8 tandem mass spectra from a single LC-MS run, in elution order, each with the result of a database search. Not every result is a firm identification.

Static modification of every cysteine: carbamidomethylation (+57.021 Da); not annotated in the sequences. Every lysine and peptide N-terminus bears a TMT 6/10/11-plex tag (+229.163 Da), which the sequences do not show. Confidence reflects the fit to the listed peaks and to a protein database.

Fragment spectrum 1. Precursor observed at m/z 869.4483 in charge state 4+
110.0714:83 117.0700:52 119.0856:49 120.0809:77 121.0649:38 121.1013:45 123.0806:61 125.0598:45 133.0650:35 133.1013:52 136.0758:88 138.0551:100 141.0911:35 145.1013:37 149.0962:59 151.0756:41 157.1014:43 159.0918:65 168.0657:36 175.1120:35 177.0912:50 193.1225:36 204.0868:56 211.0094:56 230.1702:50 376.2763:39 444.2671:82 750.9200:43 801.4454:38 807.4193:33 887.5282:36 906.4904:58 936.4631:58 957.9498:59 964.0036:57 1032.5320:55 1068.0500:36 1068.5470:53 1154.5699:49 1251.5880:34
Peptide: SFGSAQEFAWAHDSSEYAIRESNSIVK, probability 0.90
Assignments: 136.0758 is imm Y | 110.0714 is imm H | 120.0809 is imm F | 159.0918 is imm W | 906.4904 is y14(2+) | 936.4631 is b7 | 964.0036 is y15(2+) | 1032.5320 is y16(2+) | 1068.5470 is y17(2+) 13C | 230.1702 is cleaved tag | 1154.5699 is b9 | 376.2763 is y1 | 1068.0500 is y17(2+) | 807.4193 is b6

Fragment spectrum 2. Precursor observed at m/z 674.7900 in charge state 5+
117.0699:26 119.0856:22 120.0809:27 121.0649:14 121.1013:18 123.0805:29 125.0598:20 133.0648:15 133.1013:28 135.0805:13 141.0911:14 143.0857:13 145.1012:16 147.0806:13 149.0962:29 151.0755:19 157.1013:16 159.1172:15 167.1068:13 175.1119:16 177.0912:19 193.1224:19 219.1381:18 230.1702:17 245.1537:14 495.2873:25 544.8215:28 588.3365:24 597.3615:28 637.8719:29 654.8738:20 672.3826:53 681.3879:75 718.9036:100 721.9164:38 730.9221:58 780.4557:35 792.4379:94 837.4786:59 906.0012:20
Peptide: DATKDVSVSVVNIFGADTKETEK, probability 0.99
Assignments: 718.9036 is y9(2+) | 792.4379 is y10(2+) | 681.3879 is b9(2+) | 837.4786 is b12(2+) | 730.9221 is b10(2+) | 672.3826 is b9-H2O(2+) | 721.9164 is b10-H2O(2+) | 780.4557 is b11(2+) | 637.8719 is b8(2+) | 597.3615 is y6(2+) | 544.8215 is b6(2+) | 120.0809 is imm F | 495.2873 is b5(2+) | 588.3365 is b7(2+) | 906.0012 is y12(2+) | 654.8738 is y7(2+) | 230.1702 is cleaved tag

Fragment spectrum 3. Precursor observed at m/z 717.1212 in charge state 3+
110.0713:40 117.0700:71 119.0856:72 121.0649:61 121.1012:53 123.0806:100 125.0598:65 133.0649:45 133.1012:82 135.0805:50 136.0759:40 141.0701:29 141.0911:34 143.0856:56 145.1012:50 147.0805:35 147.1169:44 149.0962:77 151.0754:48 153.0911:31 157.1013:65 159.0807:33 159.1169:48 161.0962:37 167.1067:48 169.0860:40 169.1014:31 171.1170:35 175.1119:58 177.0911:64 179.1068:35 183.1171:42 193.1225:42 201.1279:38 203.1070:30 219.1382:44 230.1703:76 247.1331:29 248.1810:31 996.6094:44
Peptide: SEAEILAINKVFK, probability 0.60 or LVTLTATAKEKMR, probability 0.10 or something else, probability 0.30
Another sequence also explains some of the peaks.
Assignments, assuming the first: 230.1703 is cleaved tag

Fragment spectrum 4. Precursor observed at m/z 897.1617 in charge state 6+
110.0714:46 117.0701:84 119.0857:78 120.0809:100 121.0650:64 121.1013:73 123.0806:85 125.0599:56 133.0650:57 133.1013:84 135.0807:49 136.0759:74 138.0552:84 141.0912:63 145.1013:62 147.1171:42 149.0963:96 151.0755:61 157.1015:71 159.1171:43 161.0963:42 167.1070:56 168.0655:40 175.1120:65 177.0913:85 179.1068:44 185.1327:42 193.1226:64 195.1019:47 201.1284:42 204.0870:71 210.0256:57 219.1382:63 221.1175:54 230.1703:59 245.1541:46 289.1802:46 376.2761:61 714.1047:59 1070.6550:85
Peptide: MFILDKVEGDTCSLNEFSITGSTYAPIGEVQKDDKPVK, probability 0.60 or something else, probability 0.40
Assignments: 120.0809 is imm F | 1070.6550 is y13(2+) | 136.0759 is imm Y | 376.2761 is y1 | 714.1047 is y13(3+) | 230.1703 is cleaved tag

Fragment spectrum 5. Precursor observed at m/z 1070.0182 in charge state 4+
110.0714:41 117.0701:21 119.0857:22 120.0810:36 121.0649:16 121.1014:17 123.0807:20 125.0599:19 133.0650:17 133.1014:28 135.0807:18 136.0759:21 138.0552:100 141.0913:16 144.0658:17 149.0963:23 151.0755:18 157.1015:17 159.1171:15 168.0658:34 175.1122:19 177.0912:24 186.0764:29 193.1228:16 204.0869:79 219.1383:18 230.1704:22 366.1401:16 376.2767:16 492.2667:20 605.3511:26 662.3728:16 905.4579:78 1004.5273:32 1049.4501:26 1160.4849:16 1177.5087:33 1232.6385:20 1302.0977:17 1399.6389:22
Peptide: FDLGQDVIDFTGHSLALYRTDDYLDQPCCETINR, probability 0.90
Assignments: 905.4579 is b6 | 110.0714 is imm H | 120.0810 is imm F | 1177.5087 is y9 | 1004.5273 is b7 | 605.3511 is b3 | 1049.4501 is y8 | 230.1704 is cleaved tag | 136.0759 is imm Y | 492.2667 is b2 | 1232.6385 is b9 | 1302.0977 is y21(2+) | 1160.4849 is y9-NH3 | 662.3728 is b4

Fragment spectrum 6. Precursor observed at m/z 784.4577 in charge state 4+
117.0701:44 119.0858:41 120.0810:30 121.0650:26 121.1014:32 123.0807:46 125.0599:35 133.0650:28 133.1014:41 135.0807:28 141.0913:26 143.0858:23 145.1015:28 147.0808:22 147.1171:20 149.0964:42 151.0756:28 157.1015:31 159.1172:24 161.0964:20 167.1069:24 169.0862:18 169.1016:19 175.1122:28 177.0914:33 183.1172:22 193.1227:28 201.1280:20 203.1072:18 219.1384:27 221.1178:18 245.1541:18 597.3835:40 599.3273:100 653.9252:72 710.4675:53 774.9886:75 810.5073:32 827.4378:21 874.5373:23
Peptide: GVLRPGTALVLLEAQAATGFIIDPVNNR, probability 0.90
Assignments: 599.3273 is y5 | 774.9886 is b13(2+) | 653.9252 is b11(2+) | 710.4675 is b12(2+) | 597.3835 is b10(2+) | 810.5073 is b14(2+) | 120.0810 is imm F | 874.5373 is b15(2+) | 827.4378 is y7

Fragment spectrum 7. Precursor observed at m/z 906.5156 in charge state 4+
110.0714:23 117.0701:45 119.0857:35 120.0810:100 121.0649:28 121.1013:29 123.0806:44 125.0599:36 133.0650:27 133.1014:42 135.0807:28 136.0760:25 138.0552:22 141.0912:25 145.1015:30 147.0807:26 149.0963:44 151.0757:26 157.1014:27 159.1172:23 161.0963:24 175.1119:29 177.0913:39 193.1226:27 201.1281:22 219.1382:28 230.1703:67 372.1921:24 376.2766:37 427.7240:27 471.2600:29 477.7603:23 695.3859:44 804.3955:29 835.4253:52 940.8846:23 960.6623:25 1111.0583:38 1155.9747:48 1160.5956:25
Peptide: TTEQDLKDYFSTFGEVLMVQVKK, probability 0.90
Assignments: 120.0810 is imm F | 230.1703 is cleaved tag | 695.3859 is b8(2+) | 1111.0583 is b15(2+) | 376.2766 is y1 | 804.3955 is b5 | 136.0760 is imm Y | 1160.5956 is b16(2+) | 960.6623 is y4

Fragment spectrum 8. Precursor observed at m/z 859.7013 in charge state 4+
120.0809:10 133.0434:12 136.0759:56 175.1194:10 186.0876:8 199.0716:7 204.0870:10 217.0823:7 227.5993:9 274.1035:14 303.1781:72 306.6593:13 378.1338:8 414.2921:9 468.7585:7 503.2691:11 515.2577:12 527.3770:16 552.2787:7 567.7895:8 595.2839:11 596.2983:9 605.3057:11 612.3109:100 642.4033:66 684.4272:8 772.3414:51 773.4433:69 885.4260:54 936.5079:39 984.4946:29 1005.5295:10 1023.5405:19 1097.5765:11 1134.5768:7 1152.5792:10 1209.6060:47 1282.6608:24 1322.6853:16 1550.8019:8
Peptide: ALIDMYSEGILDLTEM[+15.9949]IGQLVLCPPDQR, probability 0.99
Assignments: 612.3109 is y5 | 303.1781 is y2 | 773.4433 is b5 | 642.4033 is b4 | 136.0759 is imm Y | 885.4260 is y7 | 772.3414 is y6 | 1209.6060 is b9 | 936.5079 is b6 | 984.4946 is y8 | 1282.6608 is y11 | 1023.5405 is b7 | 527.3770 is b3 | 1322.6853 is b10 | 274.1035 is internal SEG | 306.6593 is y5(2+) | 515.2577 is y4 | 133.0434 is imm C(cam) | 595.2839 is y5-NH3 | 1097.5765 is y9 | 1005.5295 is b7-H2O | 1152.5792 is b8 | 175.1194 is y1 | 414.2921 is b2 | 378.1338 is internal TEM[+15.9949] | 1550.8019 is b12 | 186.0876 is internal GQ | 217.0823 is internal SE | 199.0716 is internal SE-H2O | 1134.5768 is b8-H2O

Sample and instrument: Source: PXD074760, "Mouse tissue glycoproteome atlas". The sample comes from Mus musculus. Recorded for this sample: strain: C57BL/6N; material: small intestine; extract: glycopeptide enriched (ZIC-HILIC); sex: 5 male and 5 female mice plus pooled reference in one TMT set. The proteins underwent trypsin digestion. Instrument: Orbitrap Exploris 240; fragmentation: HCD.